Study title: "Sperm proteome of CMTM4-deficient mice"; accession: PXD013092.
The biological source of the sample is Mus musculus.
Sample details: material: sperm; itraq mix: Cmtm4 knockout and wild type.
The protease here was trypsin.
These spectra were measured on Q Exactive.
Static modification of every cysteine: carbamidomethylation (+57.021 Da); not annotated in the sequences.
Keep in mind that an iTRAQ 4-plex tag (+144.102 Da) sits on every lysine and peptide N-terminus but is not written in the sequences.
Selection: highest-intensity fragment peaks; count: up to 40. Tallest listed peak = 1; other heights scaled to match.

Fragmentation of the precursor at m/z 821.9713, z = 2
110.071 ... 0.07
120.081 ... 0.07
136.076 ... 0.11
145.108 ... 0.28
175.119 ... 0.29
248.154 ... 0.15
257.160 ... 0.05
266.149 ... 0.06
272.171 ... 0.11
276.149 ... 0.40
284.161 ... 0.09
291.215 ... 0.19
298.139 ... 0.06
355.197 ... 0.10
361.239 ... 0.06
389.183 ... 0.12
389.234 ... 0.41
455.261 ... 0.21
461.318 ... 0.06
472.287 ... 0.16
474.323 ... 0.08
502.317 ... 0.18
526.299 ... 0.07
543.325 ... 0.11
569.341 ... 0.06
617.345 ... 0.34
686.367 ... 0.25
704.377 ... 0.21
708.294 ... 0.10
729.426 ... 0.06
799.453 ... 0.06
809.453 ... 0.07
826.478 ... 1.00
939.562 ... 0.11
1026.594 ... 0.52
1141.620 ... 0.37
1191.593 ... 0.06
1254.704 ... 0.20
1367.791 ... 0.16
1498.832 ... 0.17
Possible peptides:
* MLIDSIPSVAPTVR - 99%
Mods: only the fixed ones | Theoretical neutral mass: 1641.9246 Da | Matched intensity: 84% | Cleavages seen: 10 of 13 | From protein: Predicted gene 1096 (Gm1096, A0ABA7IXB7) | Taxon: Mus musculus
Peak assignments:
110.071 ... 0.07 unknown
120.081 ... 0.07 unknown
136.076 ... 0.11 unknown
145.108 ... 0.28 tag ion
175.119 ... 0.29 y1
248.154 ... 0.15 a1
257.160 ... 0.05 y2-17
266.149 ... 0.06 internal PSV-18
272.171 ... 0.11 unknown
276.149 ... 0.40 b1
284.161 ... 0.09 internal PSV
291.215 ... 0.19 unknown
298.139 ... 0.06 unknown
355.197 ... 0.10 internal PSVA
361.239 ... 0.06 a2
389.183 ... 0.12 unknown
389.234 ... 0.41 b2
455.261 ... 0.21 y4-17
461.318 ... 0.06 unknown
472.287 ... 0.16 y4
474.323 ... 0.08 a3
502.317 ... 0.18 b3
526.299 ... 0.07 y5-17
543.325 ... 0.11 y5
569.341 ... 0.06 unknown
617.345 ... 0.34 b4
686.367 ... 0.25 b5-18
704.377 ... 0.21 b5
708.294 ... 0.10 unknown
729.426 ... 0.06 y7
799.453 ... 0.06 b6-18
809.453 ... 0.07 y8-17
826.478 ... 1.00 y8
939.562 ... 0.11 y9
1026.594 ... 0.52 y10
1141.620 ... 0.37 y11
1191.593 ... 0.06 unknown
1254.704 ... 0.20 y12
1367.791 ... 0.16 y13
1498.832 ... 0.17 unknown